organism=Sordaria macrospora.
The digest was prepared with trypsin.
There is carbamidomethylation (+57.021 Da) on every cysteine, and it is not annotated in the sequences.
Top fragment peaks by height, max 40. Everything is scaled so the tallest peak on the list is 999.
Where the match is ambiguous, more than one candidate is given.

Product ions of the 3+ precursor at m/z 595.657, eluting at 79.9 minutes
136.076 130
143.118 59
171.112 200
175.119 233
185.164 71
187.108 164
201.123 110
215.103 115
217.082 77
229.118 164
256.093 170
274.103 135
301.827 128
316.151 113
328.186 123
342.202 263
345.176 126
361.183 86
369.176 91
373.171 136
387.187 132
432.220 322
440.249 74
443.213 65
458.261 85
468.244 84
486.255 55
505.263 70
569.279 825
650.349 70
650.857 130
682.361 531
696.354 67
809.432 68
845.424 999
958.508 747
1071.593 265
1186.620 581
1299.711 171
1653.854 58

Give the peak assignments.
y1 +R: 175.119
y3 +AD: 361.183
y4 +A: 432.220
y5 +H: 569.279
y6 +L: 682.361
y7 +Y: 845.424
y8 +L: 958.508
y9 +I: 1071.593
y10 +D: 1186.620
y11 +I: 1299.711
y11^2: 650.349
b2 +LG: 171.112
b4 +TD: 387.187
b5 +V: 486.255
y15-H2O: 1653.854
b4-H2O: 369.176
b5-H2O: 468.244
b7-H2O: 696.354
b8-H2O: 809.432
a2: 143.118
a5: 458.261
internal DV-CO: 187.108
internal ID-CO: 201.123
internal DV: 215.103
internal TD: 217.082
internal ID: 229.118
internal GTD-H2O: 256.093
internal GTD: 274.103
internal TDV: 316.151
internal DVI: 328.186
internal IDI: 342.202
internal GTDV: 373.171
internal DVID: 443.213
internal DILY: 505.263
Y immonium: 136.076

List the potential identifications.
LGTDVIDILYLHAADR - almost certain, 99%